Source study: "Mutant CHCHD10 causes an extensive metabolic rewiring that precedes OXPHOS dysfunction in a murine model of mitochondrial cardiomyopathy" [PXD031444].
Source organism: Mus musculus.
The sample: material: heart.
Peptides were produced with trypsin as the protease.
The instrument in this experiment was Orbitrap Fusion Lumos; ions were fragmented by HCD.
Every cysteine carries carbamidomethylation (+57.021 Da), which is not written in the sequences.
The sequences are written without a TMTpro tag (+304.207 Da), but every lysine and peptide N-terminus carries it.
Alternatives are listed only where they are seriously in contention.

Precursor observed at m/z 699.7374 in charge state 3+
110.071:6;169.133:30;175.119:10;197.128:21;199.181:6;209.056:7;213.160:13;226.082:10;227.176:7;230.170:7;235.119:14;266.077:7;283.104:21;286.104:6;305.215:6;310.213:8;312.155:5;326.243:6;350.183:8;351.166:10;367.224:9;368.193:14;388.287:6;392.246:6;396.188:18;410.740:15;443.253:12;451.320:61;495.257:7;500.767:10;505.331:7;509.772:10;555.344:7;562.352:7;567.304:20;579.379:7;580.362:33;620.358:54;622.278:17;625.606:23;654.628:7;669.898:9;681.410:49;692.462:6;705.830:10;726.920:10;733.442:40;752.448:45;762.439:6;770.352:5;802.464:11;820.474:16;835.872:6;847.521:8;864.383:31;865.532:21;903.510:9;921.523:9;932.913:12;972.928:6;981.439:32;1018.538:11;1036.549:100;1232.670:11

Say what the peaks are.
b7+ (1036.549), y1+ (451.320), b3+ (620.358), y3+ (681.410), y4+ (752.448), b4+ (733.442), y2+ (580.362), int. PV-CO (169.133), y5+ (865.532), int. PV (197.128), b5+ (820.474), int. VL (213.160), b9+ (1232.670), b5-H2O+ (802.464), b7-H2O+ (1018.538), b6+ (921.523), b6-H2O+ (903.510), int. PVL (310.213), y5-H2O+ (847.521), b2+ (505.331), y2-H2O+ (562.352), tag ion (305.215), b1+ (392.246), int. DPV (312.155)

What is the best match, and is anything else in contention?
SLDLSTDPVLATEK
Probability: 0.99

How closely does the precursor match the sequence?
A theoretical m/z of 699.7360 puts the error at +2.0 ppm.

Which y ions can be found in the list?
y1, y2, y3, y4 and y5.